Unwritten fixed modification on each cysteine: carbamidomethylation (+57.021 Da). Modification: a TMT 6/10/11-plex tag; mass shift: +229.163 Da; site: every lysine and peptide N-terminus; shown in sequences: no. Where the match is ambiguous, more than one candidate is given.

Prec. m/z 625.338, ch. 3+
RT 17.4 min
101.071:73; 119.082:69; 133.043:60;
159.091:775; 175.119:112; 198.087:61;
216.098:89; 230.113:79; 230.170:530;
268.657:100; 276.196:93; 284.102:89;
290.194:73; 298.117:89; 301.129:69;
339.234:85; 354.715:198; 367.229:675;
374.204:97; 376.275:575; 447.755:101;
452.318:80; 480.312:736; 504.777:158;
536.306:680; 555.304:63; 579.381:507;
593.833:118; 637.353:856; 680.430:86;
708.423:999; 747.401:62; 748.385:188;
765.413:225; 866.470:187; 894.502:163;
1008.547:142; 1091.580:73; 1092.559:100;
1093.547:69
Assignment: HIVEWNTQTCK - near certain, 99%
Formula: C77[13C]8H134N20[15N]2O23S | Calculated monoisotopic mass: 1872.9922 Da | Backbone bonds with an ion: 10 of 10 | Measured neutral mass: 1872.992 Da
Annotated peaks:
immonium Q 101.071
immonium C(cam) 133.043
immonium W 159.091
int(NT-H2O) 198.087
int(NT) 216.098
int(TQ) 230.113
whole tag 230.170
y_2^2 268.657
b_3^2 290.194
int(WN) 301.129
a_1 339.234
b_4^2 354.715
b_1 367.229
y_4-H2O^2 374.204
y_1 376.275
b_5^2 447.755
a_2 452.318
b_2 480.312
b_6^2 504.777
y_2 536.306
b_7^2 555.304
b_3 579.381
y_3 637.353
a_4 680.430
b_4 708.423
y_4-H2O 747.401
y_4-NH3 748.385
y_4 765.413
b_5 894.502
b_6 1008.547
b_7-H2O 1091.580
b_7-NH3 1092.559

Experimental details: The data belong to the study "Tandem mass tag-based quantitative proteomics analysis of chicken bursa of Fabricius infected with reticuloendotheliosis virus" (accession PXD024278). Material from Gallus gallus was analysed. The digestion used trypsin. Instrument = Q Exactive Plus; fragmentation = HCD.